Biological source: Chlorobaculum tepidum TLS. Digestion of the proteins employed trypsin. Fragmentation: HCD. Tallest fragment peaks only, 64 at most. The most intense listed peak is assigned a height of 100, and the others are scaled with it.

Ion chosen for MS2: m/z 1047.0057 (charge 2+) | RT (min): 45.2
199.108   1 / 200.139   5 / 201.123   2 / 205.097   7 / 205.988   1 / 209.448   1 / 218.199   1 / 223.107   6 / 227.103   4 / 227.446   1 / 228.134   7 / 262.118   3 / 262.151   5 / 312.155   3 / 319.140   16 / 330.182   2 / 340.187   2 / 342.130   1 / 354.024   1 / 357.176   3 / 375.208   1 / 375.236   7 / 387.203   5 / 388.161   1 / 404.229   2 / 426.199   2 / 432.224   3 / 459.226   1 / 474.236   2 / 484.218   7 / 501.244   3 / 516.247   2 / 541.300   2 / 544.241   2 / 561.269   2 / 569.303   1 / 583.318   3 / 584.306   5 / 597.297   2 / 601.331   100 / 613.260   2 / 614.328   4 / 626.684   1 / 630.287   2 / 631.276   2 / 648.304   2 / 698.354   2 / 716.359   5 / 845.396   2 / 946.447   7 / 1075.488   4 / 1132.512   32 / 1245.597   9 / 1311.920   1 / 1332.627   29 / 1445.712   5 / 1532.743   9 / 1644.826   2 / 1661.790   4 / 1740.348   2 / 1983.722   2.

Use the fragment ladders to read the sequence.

The precursor's neutral mass is 2091.997 Da, given m/z 1047.0057 and charge 2+.

y-ion ladder, read starting at the C-terminus, from H2O plus a proton (19.018):
y2 262.151: +243.133 = maybe D + K, or R + S; order not shown
y3 375.236: +113.085 = L/I
y5 601.331: +226.095 = maybe E + P; order not shown
y6 716.359: +115.028 = D
y7 845.396: +129.037 = E
y8 946.447: +101.051 = T
y9 1075.488: +129.041 = E
y10 1132.512: +57.024 = G
y11 1245.597: +113.085 = L/I
y12 1332.627: +87.030 = S
y13 1445.712: +113.085 = L/I
y14 1532.743: +87.031 = S
y15 1661.790: +129.047 = E
From the last y ion to the whole peptide (MH+): 431.21 = residues left unassigned

In the b series, reading runs from the N-terminus and begins at a proton (1.007):
b2 205.097: +204.090 = maybe F + G; order not shown
b3 319.140: +114.043 = N
b4 432.224: +113.084 = L/I
b5 561.269: +129.045 = E
b6 648.304: +87.035 = S

Reading, N- to C-terminus: <gap 204.090>NLESLSLGETED<gap 226.095>L<gap 243.133> (unresolved stretches are given as masses). Any L could be I.

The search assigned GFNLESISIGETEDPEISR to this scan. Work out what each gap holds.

GF weighs 204.090, for the gap of 204.090.
PE weighs 226.095, for the gap of 226.095.
SR weighs 243.133, for the gap of 243.133.
Its calculated mass is 2091.996 Da, and the precursor gives 2091.997.

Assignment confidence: 99%
What each peak is:
m/z 262.151: y2 +SR
m/z 375.236: y3 +I
m/z 601.331: y5 +PE
m/z 716.359: y6 +D
m/z 845.396: y7 +E
m/z 946.447: y8 +T
m/z 1075.488: y9 +E
m/z 1132.512: y10 +G
m/z 1245.597: y11 +I
m/z 1332.627: y12 +S
m/z 1445.712: y13 +I
m/z 1532.743: y14 +S
m/z 1661.790: y15 +E
m/z 205.097: b2 +GF
m/z 319.140: b3 +N
m/z 432.224: b4 +L
m/z 561.269: b5 +E
m/z 648.304: b6 +S
m/z 583.318: y5-H2O
m/z 584.306: y5-NH3
m/z 544.241: b5-NH3
m/z 630.287: b6-H2O
m/z 631.276: b6-NH3
m/z 404.229: a4
m/z 199.108: int PE-CO
m/z 200.139: int NL-CO
m/z 201.123: int SI
m/z 227.103: int PE
m/z 228.134: int NL
m/z 262.118: int FN
m/z 340.187: int PEI
m/z 342.130: int EDP
m/z 357.176: int NLE